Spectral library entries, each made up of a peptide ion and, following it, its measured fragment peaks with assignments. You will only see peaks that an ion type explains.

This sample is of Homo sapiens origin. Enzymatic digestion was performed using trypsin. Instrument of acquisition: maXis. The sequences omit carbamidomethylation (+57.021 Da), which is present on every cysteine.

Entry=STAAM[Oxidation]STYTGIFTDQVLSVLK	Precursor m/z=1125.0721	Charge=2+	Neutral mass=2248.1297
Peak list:
1149.652 [100] "y10+"
446.300 [86] "y4+"
1319.763 [67] "y12+"
811.331 [66] "b8-H2O+"
478.198 [63] "b5+"
559.381 [62] "y5+"
1420.807 [57] "y13+"
829.339 [54] "b8+"
1002.578 [52] "y9+"
930.387 [48] "b9+"
912.386 [42] "b9-H2O+"
666.275 [41] "b7+"
1918.977 [40] "y17+"
1690.787 [36] "b16+"
648.265 [34] "b7-H2O+"
1082.487 [33] "b11-H2O+"
658.449 [32] "y6+"
565.233 [32] "b6+"
460.186 [28] "b5-H2O+"
969.393 [28] "b10-H2O+"
1247.564 [28] "b12+"
Confidence in the match: 99%